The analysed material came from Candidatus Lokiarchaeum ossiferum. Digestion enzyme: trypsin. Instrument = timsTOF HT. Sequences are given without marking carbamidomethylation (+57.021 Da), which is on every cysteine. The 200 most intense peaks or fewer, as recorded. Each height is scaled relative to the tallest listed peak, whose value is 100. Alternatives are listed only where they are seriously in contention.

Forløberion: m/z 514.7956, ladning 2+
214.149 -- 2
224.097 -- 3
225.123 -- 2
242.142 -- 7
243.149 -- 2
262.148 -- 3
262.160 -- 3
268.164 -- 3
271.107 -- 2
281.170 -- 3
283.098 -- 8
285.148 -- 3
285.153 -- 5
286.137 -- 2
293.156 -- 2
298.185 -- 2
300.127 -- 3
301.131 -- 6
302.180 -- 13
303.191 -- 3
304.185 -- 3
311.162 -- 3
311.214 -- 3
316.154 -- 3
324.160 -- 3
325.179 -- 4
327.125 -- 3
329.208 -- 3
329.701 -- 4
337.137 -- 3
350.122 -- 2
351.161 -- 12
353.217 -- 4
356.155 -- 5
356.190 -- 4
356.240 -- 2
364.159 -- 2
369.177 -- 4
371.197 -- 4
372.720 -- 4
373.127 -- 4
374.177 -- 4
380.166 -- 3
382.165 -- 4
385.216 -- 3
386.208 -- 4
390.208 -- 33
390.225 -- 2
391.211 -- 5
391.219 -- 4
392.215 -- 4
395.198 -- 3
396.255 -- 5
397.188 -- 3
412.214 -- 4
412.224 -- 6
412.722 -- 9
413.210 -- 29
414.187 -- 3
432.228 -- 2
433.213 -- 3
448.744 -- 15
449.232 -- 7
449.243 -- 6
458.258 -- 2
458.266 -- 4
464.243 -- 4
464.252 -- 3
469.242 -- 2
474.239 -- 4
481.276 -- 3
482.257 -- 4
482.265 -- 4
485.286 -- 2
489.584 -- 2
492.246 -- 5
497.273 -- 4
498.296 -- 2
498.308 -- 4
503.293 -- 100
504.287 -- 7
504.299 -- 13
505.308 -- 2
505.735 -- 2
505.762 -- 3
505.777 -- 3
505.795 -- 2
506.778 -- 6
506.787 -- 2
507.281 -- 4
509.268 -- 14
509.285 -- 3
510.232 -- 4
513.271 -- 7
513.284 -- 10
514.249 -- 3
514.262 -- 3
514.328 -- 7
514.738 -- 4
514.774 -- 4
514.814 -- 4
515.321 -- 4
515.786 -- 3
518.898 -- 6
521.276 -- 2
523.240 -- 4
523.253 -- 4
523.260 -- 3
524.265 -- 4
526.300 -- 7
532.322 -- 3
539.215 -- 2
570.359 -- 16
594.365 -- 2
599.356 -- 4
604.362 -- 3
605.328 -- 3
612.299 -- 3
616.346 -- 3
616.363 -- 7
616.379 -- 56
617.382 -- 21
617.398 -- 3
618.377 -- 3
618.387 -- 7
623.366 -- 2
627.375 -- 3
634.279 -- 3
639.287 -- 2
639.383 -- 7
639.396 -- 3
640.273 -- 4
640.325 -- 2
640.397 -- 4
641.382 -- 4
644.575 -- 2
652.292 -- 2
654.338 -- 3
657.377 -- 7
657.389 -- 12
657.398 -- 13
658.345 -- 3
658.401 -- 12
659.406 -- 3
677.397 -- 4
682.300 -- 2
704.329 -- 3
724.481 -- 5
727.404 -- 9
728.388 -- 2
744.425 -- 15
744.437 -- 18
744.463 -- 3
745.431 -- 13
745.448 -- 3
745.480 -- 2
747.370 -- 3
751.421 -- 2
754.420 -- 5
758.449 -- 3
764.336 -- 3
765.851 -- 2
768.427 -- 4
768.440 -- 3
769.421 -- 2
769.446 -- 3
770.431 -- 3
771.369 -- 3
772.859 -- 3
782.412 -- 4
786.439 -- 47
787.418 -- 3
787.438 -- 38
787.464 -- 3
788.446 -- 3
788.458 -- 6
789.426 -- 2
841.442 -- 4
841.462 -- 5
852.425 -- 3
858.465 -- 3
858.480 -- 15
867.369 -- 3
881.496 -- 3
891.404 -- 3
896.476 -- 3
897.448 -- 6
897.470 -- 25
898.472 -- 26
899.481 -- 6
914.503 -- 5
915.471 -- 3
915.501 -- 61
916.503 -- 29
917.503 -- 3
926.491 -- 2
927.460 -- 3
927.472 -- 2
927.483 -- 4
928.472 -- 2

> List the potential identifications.
LGNQIIQSR
Assignment confidence: 99%

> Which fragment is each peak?
- y4, 503.293
- y8, 915.501
- y5, 616.379
- y3, 390.208
- b4, 413.210
- y8 13C, 916.503
- y8-NH3, 898.472
- y5 13C, 617.382
- y6, 744.437
- y7, 858.480
- b5-NH3, 509.268
- y4 13C, 504.299
- y6-NH3, 727.404
- y5 13C2, 618.387
- b6, 639.383
- b5, 526.300
- y8-NH3 13C, 899.481
- y7-NH3, 841.462
- b3, 285.153
- y3 13C, 391.211
- int NQI, 356.190
- y6^2, 372.720
- y5-NH3, 599.356
- b4-H2O, 395.198
- y8 13C2, 917.503
- y2, 262.148
- y8^2, 458.258
- y4-H2O^2, 243.149
- precursor-H2O^2, 505.795
- y4-H2O, 485.286

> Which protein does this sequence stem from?
Protein pelota homolog (pelA, A0ABY6HR52), residues 222 to 230.

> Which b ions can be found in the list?
b3, b4, b5 and b6.